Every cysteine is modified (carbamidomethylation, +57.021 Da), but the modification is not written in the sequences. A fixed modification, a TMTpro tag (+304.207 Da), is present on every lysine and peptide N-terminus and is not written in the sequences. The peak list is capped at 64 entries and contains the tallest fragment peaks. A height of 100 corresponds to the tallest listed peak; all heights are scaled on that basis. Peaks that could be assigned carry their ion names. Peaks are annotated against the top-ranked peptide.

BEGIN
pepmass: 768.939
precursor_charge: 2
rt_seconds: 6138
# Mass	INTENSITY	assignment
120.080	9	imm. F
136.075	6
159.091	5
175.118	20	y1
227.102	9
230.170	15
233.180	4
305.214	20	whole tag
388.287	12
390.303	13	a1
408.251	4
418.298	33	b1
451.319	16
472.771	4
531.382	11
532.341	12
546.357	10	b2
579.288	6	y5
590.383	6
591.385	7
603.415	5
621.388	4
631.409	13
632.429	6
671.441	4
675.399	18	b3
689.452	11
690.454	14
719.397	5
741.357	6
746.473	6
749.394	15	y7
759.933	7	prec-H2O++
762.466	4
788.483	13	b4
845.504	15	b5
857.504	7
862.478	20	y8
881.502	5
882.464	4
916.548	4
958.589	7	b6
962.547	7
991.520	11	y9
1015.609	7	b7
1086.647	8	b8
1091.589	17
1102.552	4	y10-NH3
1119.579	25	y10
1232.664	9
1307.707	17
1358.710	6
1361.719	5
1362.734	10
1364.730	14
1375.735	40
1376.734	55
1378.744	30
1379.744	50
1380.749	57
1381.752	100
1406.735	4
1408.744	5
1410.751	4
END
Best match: LQEIGLGAFER
Match probability: 99%
PTMs: only the fixed ones
Calculated monoisotopic mass: 1535.8632 Da
Matched intensity: 29%
Cleavages seen: 9 of 10
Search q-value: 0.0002
From protein: Echinoderm microtubule-associated protein-like 3 (EML3, Q32P44)
Location: 350-360
Species: Homo sapiens
Precursor neutral mass: 1535.863 Da

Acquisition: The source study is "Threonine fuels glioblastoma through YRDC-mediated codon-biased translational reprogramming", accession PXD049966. The sample comes from Homo sapiens. The sample: strain: GSC456; material: glioblastoma stem cells; health: glioblastoma; fraction: 04. Peptides were produced with trypsin as the protease. Instrument = Orbitrap Fusion Lumos; fragmentation = HCD.